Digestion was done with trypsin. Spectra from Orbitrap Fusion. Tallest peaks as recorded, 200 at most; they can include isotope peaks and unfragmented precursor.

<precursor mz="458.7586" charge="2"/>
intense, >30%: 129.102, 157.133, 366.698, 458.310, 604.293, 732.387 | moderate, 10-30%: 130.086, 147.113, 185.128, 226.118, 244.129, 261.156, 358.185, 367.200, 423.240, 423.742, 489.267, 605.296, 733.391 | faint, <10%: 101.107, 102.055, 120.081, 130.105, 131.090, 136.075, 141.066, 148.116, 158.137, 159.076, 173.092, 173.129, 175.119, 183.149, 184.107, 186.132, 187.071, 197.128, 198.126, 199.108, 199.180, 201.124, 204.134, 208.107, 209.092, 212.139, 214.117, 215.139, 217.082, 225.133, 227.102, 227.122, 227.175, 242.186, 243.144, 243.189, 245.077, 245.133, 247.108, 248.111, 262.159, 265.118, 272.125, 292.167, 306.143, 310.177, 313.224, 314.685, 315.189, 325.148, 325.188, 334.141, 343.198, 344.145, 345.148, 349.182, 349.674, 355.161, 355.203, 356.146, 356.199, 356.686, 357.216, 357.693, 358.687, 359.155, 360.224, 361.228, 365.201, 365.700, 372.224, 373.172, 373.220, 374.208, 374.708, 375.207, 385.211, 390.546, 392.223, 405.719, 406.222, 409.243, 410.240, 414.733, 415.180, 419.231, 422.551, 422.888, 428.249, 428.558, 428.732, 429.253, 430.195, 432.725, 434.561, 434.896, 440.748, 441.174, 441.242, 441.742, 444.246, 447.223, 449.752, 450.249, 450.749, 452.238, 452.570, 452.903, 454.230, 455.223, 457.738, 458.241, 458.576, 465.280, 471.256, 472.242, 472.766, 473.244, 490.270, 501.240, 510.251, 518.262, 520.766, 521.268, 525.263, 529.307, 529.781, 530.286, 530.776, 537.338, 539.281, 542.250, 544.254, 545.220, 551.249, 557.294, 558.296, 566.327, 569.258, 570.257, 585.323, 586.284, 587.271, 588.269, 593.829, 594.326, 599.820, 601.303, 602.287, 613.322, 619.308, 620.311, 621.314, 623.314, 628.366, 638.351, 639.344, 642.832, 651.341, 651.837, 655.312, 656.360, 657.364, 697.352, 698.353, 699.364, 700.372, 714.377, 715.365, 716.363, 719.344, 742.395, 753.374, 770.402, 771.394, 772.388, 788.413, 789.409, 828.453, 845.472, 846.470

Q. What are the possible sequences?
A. ALKDEVNK
Confidence: near certain

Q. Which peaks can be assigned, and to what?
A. K immonium (101.107); E immonium (102.055); y1-H2O (129.102); y1-NH3 (130.086); y1-H2O 13C (130.105); y1-NH3 13C (131.090); y1 (147.113); y1 13C (148.116); a2 (157.133); a2 13C (158.137); b2 (185.128); b2 13C (186.132); int. VN (214.117); int. DE-CO (217.082); int. LK (242.186); y2-H2O (243.144); int. LK 13C (243.189); y2-NH3 (244.129); int. DE (245.077); y2-NH3 13C (245.133); y2 (261.156); y2 13C (262.159); b3 (313.224); y3-NH3 (343.198); int. DEV (344.145); int. DEV 13C (345.148); int. KDE-H2O (355.161); int. LKD (357.216); y6-H2O(2+) (357.693); y6-NH3(2+) (358.185); y6-NH3(2+) 13C (358.687); y3 (360.224); y3 13C (361.228); y6(2+) (366.698); y6(2+) 13C (367.200); int. KDE (373.172); b4-H2O (410.240); y7(2+) (423.240); y7(2+) 13C (423.742); b4 (428.249); b4 13C (429.253); p-H2O(2+) (449.752); p-NH3(2+) (450.249); p-NH3(2+) 13C (450.749); y4-H2O (471.256); y4-NH3 (472.242); y4-NH3 13C (473.244); y4 (489.267); y4 13C (490.270); b5-H2O (539.281); b5 (557.294); b5 13C (558.296); y5-H2O (586.284); y5-NH3 (587.271); y5-NH3 13C (588.269); y5 (604.293); y5 13C (605.296); a6 (628.366); b6-H2O (638.351); b6 (656.360); b6 13C (657.364); y6-H2O (714.377); y6-NH3 (715.365); y6-NH3 13C (716.363); y6 (732.387); y6 13C (733.391); b7-NH3 (753.374); b7 (770.402); y7-NH3 (828.453); y7 (845.472); y7 13C (846.470)

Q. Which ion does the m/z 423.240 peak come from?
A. The peak at m/z 423.240 is the ion y7(2+), which here means the last 7 residues (LKDEVNK), charge 2+.